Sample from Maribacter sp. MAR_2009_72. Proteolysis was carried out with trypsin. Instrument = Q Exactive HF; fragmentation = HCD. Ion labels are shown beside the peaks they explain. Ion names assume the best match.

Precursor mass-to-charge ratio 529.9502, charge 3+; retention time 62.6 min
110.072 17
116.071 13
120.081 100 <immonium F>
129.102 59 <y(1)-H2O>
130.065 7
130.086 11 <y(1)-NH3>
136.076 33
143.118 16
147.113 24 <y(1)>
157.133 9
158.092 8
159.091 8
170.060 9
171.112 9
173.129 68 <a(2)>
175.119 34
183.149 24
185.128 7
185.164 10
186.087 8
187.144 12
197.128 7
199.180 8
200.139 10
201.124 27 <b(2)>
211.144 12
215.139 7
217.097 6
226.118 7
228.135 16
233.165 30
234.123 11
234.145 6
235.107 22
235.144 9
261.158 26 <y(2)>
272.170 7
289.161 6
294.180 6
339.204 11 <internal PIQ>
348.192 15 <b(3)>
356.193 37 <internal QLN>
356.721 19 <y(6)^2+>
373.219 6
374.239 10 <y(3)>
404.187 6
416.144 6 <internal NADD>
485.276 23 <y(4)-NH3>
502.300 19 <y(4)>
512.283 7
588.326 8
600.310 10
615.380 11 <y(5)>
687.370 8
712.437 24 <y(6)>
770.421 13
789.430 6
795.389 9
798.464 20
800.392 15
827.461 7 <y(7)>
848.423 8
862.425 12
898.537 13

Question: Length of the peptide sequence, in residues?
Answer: Peptide length = 14 residues.

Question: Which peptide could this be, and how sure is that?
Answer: SIFLNADDPIQLNK 0.99

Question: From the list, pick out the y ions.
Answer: y1, y2, y3, y4, y5, y6 and y7.

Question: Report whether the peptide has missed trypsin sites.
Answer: No site was missed.

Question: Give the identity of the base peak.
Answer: That's immonium F at m/z 120.081, in other words the immonium ion of phenylalanine.

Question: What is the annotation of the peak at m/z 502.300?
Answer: m/z 502.300 = y(4); the last 4 residues (QLNK), charge 1+.